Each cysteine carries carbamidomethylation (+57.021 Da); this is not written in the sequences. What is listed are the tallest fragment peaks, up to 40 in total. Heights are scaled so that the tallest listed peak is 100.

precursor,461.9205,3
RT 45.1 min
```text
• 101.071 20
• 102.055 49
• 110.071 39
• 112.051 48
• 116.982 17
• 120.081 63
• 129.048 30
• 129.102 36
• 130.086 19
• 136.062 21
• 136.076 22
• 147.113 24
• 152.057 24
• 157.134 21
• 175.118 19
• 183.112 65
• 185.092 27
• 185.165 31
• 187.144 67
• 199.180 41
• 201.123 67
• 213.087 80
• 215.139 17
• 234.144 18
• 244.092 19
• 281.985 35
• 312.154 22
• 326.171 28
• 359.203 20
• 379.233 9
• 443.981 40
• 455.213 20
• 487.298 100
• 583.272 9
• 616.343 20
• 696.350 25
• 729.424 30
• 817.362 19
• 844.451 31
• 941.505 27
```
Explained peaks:
147.113 y1
487.298 y4
616.343 y5
729.424 y6
844.451 y7
941.505 y8
129.102 y1-H2O
130.086 y1-NH3
312.154 b3-H2O
102.055 a1
201.123 a2
326.171 internal IPD
455.213 internal PDLE
Best match: EVTIPDLEPSRK
Probability: 0.99
Theoretical neutral mass: 1382.7405 Da
Explained intensity: 36%
Backbone bonds with an ion: 6 of 11
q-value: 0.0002
Protein match: Tenascin-X (TNXB, P22105)
Order not shown by the fragments: E1-I4, P9-R11

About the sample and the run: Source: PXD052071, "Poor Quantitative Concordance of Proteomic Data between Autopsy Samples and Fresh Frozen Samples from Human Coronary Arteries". Organism(s): Homo sapiens. Experimental condition: material: left anterior descending coronary artery, distal segment. Digested with trypsin. Which instrument and fragmentation? Q Exactive HF and HCD.